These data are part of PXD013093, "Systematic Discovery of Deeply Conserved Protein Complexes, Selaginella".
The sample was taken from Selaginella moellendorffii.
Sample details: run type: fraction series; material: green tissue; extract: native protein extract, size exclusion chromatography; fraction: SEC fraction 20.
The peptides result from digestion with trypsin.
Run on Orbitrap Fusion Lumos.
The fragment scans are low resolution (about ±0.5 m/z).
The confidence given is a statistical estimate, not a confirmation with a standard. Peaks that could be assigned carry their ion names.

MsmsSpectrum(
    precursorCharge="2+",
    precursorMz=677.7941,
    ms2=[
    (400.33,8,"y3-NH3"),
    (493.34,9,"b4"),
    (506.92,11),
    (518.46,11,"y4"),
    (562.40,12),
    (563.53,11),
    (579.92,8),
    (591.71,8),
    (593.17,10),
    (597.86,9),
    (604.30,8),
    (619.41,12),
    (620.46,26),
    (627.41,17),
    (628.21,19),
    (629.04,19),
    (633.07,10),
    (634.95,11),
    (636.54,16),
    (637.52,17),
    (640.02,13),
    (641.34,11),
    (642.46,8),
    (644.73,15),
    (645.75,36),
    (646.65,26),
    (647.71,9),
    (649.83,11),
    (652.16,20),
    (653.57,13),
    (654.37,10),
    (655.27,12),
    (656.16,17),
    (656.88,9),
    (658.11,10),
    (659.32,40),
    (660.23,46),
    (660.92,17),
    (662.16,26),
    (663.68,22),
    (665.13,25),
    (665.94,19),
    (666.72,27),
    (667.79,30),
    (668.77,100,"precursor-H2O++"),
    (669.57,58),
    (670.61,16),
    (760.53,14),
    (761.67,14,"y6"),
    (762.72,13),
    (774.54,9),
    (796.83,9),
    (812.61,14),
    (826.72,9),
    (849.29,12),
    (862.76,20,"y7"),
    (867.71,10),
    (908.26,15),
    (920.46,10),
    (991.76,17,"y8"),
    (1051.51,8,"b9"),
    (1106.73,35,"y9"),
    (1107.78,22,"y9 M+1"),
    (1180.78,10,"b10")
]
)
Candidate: TM(ox)DETDQTIER, secure
Modifications: oxidation on M2; Error: +1.3 ppm; Intensity explained: 22%; Bond coverage: 7 of 10; Order not fixed by the main ion series: T1-M2, D6-Q7, T8-I9